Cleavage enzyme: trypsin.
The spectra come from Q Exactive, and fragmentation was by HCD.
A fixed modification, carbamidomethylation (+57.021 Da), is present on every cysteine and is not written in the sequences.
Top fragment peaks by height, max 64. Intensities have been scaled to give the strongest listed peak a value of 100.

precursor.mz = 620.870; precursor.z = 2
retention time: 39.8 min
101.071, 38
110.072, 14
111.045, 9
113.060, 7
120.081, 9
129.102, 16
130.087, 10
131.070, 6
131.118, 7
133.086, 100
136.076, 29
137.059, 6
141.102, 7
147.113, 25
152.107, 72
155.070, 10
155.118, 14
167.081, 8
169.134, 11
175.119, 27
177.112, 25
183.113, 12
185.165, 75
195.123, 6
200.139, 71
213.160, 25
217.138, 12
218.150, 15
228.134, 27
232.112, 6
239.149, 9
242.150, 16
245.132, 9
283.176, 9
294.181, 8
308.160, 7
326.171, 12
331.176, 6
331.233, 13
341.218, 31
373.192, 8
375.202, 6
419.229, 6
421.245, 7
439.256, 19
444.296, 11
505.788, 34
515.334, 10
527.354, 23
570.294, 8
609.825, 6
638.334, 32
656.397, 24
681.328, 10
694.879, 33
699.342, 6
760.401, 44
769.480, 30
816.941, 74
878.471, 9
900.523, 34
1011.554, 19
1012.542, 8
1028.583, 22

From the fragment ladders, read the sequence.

The 2+ precursor ion, m/z 620.870, has neutral mass 1239.725 Da.

y ions, from the C-terminus, starting at water plus a proton (19.018):
y1 147.113: +128.095 = K
y2 218.150: +71.037 = A
y3 331.233: +113.083 = L/I
y? 527.354: +196.121 = a gap consistent with P + V
y? 656.397: +129.043 = E
y? 769.480: +113.083 = L/I
y? 900.523: +131.043 = M
y? 1028.583: +128.060 = Q
Whole peptide (MH+) minus the last y ion: 212.15 = a gap consistent with L/I + V

b-ion ladder, read starting at the N-terminus, from a single proton (1.007):
b2 213.160: +212.153 = a gap consistent with L/I + V
b3 341.218: +128.058 = Q

These singly charged ions give only part of the sequence: [212.153 Da]QMLE[196.121 Da]LAK. L is written for L/I.

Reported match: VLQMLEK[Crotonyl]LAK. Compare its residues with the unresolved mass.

212.153 = VL (calculated 212.152)
196.121 = K[Crotonyl] (calculated 196.121)
Peptide mass: 1239.726 Da (calculated).

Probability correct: 0.99
Explained peaks:
147.113,y1
218.150,y2
331.233,y3
527.354,y4
656.397,y5
769.480,y6
900.523,y7
1028.583,y8
213.160,b2
341.218,b3
129.102,y1-18
130.087,y1-17
200.139,y2-18
1011.554,y8-17
505.788,y8-18(2+)
185.165,a2
373.192,internal LQM
421.245,internal LEK[Crotonyl]-18
439.256,internal LEK[Crotonyl]
570.294,internal MLEK[Crotonyl]
101.071,immonium Q